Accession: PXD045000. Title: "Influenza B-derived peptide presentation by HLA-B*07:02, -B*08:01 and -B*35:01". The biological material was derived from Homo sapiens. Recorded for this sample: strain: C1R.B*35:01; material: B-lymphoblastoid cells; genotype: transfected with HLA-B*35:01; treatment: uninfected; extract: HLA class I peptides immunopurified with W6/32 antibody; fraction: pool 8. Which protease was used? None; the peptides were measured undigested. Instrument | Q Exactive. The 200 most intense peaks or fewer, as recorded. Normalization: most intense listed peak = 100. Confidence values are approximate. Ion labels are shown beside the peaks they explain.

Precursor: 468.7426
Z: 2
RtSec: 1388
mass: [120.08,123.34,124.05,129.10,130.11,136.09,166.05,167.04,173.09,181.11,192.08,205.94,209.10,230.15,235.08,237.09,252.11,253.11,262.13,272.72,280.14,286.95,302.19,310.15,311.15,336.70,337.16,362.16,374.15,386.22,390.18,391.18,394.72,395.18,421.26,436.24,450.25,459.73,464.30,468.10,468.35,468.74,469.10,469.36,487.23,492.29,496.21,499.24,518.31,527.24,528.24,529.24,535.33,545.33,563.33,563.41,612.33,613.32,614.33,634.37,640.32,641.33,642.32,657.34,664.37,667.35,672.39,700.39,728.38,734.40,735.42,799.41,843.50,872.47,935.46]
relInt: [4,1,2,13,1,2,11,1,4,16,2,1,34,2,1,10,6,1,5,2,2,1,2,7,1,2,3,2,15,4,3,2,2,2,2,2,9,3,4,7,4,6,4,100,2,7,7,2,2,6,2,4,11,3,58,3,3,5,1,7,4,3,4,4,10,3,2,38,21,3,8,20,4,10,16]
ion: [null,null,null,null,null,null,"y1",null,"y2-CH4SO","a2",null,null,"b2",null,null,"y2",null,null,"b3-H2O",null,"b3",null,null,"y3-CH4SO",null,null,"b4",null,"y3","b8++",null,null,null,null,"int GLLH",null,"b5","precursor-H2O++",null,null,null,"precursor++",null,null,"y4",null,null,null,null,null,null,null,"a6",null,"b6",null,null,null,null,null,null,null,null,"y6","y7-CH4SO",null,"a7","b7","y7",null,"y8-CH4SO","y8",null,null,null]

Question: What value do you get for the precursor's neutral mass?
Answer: (m/z − 1.00728) × 2 = 935.471 Da.

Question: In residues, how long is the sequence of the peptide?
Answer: A total of 9 residues.

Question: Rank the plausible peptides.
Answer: HAAGLLHAM[+15.9949]
Certainty: 0.99